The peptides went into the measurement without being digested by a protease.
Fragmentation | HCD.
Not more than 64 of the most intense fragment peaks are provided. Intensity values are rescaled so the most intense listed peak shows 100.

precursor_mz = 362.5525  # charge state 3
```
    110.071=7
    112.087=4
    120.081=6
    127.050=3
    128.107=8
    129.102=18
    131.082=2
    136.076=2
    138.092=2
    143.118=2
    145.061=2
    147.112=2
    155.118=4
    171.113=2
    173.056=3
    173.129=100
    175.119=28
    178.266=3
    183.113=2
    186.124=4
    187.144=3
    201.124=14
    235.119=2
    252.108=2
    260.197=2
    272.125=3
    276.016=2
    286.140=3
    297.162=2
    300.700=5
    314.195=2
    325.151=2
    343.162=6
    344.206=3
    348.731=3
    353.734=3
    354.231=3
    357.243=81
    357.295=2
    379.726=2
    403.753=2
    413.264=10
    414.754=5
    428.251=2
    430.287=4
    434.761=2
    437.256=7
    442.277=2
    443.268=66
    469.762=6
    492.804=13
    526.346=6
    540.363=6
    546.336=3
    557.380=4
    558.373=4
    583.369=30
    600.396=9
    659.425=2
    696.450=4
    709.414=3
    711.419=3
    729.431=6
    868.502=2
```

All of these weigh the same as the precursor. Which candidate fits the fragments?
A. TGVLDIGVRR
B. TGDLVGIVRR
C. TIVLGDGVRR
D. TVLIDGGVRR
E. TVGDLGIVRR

Pick E, TVGDLGIVRR. The number of matched b and y ions is 6 for A, 5 for B, 3 for C, 5 for D and 9 for E.

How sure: confident
Fragment matches:
mz,ion
112.087,immonium R-NH3
143.118,internal LG-CO
145.061,internal GD-CO
171.113,internal LG
173.056,internal GD
173.129,a2
175.119,y1
183.113,b2-H2O
201.124,b2
272.125,internal VGD
286.140,internal GDL
300.700,y5^2
314.195,y2-NH3
343.162,internal GDLG
348.731,y6-NH3^2
357.243,y6^2
413.264,y3-NH3
414.754,y7^2
430.287,y3
443.268,y8^2
492.804,y9^2
526.346,y4-NH3
583.369,y5-NH3
600.396,y5
696.450,y6-NH3
868.502,y8-NH3